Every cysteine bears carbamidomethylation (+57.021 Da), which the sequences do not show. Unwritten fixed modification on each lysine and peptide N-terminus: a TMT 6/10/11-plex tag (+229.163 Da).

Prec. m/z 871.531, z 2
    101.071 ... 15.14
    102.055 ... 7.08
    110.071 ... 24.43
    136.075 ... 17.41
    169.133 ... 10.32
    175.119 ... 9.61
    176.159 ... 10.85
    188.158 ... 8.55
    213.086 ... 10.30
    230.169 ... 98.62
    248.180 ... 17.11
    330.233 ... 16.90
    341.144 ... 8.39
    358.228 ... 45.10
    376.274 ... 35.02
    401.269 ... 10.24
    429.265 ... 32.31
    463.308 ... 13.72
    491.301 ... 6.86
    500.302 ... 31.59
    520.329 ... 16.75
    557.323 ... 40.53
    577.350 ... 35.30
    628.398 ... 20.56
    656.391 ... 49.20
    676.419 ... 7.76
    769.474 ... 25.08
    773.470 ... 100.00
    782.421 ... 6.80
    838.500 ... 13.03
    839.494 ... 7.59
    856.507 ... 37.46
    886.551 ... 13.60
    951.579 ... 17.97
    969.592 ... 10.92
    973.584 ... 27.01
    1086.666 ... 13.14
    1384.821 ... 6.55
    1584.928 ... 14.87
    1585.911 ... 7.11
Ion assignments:
376.27,y1 +K
463.31,y2 +S
520.33,y3 +G
577.35,y4 +G
676.42,y5 +V
773.47,y6 +P
886.55,y7 +L
973.58,y8 +S
1086.67,y9 +I
1384.82,y13
358.23,b1 +Q
429.27,b2 +A
500.30,b3 +A
557.32,b4 +G
656.39,b5 +V
769.47,b6 +I
856.51,b7 +S
969.59,b8 +L
838.50,b7-H2O
951.58,b8-H2O
330.23,a1
401.27,a2
628.40,a5
101.07,imm Q
230.17,tag ion
Proposed sequence: QAAGVISLPVGGSK (confidence 99%)
PTMs: only the fixed ones
Formula: C72[13C]8H138N18[15N]2O22
Matched intensity: 81%
Backbone bonds with an ion: 13 of 13
Source protein: Putative RNA-binding protein 15B (RBM15B, Q8NDT2)
Protein's organism: Homo sapiens

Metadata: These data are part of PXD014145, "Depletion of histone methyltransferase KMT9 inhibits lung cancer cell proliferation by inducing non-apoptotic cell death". The specimen is from Homo sapiens. Cells lysed in RapiGest/HEPES, reduced (DTT), alkylated (iodoacetamide), two-step trypsin digestion, iST desalting, TMT-10plex labelling, high-pH reversed-phase fractionation; nanoLC C18 on Q Exactive Plus, DDA top-10. Conditions of this sample: strain: A549; material: cells; time: 3 days after transfection; medium: DMEM with 10% fetal calf serum; mixed conditions: siControl and siKMT9alpha knock-down, 4 replicates each. The sample was digested using trypsin. The technique used to fragment the peptides was HCD.